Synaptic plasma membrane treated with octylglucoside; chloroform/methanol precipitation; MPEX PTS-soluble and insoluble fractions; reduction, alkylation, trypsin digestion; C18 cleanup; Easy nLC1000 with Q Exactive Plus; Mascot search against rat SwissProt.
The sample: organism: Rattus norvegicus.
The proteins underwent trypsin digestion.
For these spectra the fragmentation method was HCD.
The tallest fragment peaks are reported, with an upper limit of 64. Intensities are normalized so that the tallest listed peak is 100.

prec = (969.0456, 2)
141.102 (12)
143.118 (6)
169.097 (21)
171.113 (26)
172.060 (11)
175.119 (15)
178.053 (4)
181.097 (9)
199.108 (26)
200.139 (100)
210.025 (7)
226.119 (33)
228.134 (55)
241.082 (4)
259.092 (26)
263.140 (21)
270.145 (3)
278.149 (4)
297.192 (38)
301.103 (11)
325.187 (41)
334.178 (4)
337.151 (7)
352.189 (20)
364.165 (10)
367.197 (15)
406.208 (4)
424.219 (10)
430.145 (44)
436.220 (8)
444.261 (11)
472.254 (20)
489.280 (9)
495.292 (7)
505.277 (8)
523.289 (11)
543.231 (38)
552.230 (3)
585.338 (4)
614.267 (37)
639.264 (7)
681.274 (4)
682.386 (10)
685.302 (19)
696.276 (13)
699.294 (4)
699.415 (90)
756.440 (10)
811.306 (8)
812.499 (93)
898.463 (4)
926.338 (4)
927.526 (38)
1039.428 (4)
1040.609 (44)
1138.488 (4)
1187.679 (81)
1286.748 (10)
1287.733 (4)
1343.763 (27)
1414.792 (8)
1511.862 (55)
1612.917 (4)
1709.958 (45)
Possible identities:
* [Carbamidomethyl]-VAPTPAGVFIDIPISNIR | moderate, 75%
Observed mass: 1936.077 Da
Assignments: 175.119: y1; 489.280: y4; 699.415: y6; 812.499: y7; 927.526: y8; 1040.609: y9; 1187.679: y10; 1286.748: y11; 1343.763: y12; 1511.862: y14; 756.440: y14++; 1612.917: y15; 1709.958: y16; 228.134: b2; 325.187: b3; 523.289: b5; 472.254: y4-NH3; 585.338: y5-NH3; 682.386: y6-NH3; 505.277: b5-H2O; 200.139: a2; 297.192: a3; 495.292: a5; 141.102: internal AP-CO; 169.097: internal AP; 171.113: internal PT-CO; 181.097: internal PT-H2O; 199.108: internal PT; 226.119: internal PAG; 270.145: internal APT; 367.197: internal APTP; 424.219: internal PTPAG